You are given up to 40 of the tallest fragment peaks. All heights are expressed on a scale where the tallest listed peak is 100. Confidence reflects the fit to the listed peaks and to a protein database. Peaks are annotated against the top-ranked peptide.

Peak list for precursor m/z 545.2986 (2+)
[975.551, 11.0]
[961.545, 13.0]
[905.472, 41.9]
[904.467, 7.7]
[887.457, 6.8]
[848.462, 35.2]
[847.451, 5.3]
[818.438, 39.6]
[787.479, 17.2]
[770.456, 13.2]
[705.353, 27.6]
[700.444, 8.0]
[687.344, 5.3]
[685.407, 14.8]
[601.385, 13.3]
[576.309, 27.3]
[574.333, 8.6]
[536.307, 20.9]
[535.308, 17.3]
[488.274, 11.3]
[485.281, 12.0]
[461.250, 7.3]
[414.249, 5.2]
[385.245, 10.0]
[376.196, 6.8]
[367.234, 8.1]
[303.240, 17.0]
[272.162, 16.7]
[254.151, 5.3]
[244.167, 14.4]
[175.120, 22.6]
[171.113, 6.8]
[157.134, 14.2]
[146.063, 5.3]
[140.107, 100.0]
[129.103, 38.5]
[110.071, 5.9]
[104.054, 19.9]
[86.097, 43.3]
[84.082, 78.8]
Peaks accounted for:
m/z 175.120: y1
m/z 376.196: y3
m/z 576.309: y5
m/z 705.353: y6
m/z 818.438: y7
m/z 905.472: y8
m/z 272.162: b2
m/z 385.245: b3
m/z 687.344: y6-H2O
m/z 887.457: y8-H2O
m/z 254.151: b2-H2O
m/z 367.234: b3-H2O
m/z 157.134: a1
m/z 244.167: a2
m/z 86.097: imm. L/I
Interpretation: K[Propionyl]SLESINSR
Probability correct: 85%
Close rivals: [Propionyl]-KSLESINSR, 5%
The site of the modification is ambiguous.
PTMs: propionylation on K1
Molecular formula: C45H80N14O17
Error: +0.1 ppm
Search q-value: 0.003
Protein: Large ribosomal subunit protein eL30 (RPL30, P62888)
Position in protein: 9-17
Species: Homo sapiens

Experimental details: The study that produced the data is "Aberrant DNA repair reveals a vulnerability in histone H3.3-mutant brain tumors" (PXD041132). The sample derives from Homo sapiens. Sample details: strain: U2OS; material: cells (histone gel bands from total extract). Digestion protease: trypsin. Instrument: Q Exactive HF, HCD.